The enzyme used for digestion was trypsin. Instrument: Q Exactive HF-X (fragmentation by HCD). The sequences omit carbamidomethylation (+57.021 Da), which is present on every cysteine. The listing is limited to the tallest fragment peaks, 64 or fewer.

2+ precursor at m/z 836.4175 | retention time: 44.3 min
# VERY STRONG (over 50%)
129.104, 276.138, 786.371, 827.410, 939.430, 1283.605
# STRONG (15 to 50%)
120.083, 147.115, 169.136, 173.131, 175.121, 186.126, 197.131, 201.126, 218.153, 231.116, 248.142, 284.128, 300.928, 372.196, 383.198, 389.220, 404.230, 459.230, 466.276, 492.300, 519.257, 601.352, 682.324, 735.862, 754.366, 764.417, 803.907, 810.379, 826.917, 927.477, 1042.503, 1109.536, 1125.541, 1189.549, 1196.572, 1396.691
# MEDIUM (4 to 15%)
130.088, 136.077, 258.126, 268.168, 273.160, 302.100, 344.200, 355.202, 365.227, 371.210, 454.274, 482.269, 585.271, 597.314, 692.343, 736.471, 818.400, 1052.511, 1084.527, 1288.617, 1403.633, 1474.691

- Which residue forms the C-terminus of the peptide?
  Arginine, i.e. R.

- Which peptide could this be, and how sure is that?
  QFISSGIEQYDQTR (prob. 99%)

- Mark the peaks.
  {"immonium F": 120.083, "immonium Y": 136.077, "IS-CO internal": 173.131, "y1": 175.121, "IS internal": 201.126, "a2": 248.142, "b2-H2O": 258.126, "b2": 276.138, "b3-H2O": 371.210, "b3-NH3": 372.196, "b3": 389.220, "y3": 404.230, "b4-NH3": 459.230, "y4": 519.257, "y5": 682.324, "y6": 810.379, "precursor-H2O^2": 827.410, "y7": 939.430, "y8": 1052.511, "y9": 1109.536, "y10": 1196.572, "y11": 1283.605, "y12": 1396.691}

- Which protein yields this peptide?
  Deoxyribodipyrimidine photo-lyase (RAK27_11530, A0AAW9JUL3, Carnobacterium maltaromaticum), residues 217 to 230.